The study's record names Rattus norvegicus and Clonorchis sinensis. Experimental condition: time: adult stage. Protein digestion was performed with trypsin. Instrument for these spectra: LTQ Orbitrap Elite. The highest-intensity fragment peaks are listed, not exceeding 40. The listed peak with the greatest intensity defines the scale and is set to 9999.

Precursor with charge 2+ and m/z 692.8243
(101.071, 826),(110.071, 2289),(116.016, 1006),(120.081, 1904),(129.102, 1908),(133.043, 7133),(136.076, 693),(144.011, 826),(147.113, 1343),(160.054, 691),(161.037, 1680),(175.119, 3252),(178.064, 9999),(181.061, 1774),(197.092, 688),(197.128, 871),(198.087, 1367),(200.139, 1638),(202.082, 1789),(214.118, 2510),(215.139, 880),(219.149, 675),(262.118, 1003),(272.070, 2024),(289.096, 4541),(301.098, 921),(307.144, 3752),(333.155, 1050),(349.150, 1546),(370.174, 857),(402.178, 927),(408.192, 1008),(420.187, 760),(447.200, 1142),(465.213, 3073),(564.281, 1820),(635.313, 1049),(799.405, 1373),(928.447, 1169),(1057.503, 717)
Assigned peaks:
147.113 y(1)
307.144 y(2)
408.192 y(3)
465.213 y(4)
564.281 y(5)
635.313 y(6)
289.096 b(2)
402.178 b(3)
129.102 y(1)-H2O
447.200 y(4)-H2O
272.070 b(2)-NH3
133.043 a(1)
333.155 int(NFA)
349.150 int(SNF)
420.187 int(SNFA)
101.071 Q immonium
120.081 F immonium
Best match: C(cam)QLSNFAVGTC(cam)K (near certain, 99%)
Modified residues: carbamidomethylation on C1 and carbamidomethylation on C11; Chemical formula: C57H93N17O19S2; Monoisotopic mass: 1383.6275 Da; Matched intensity: 48%; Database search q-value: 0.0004; From protein: Uncharacterized protein (CSKR_112938, A0A8T1MI85); Taxon: Clonorchis sinensis; Residues the ladder does not order: C1-Q2, S4-F6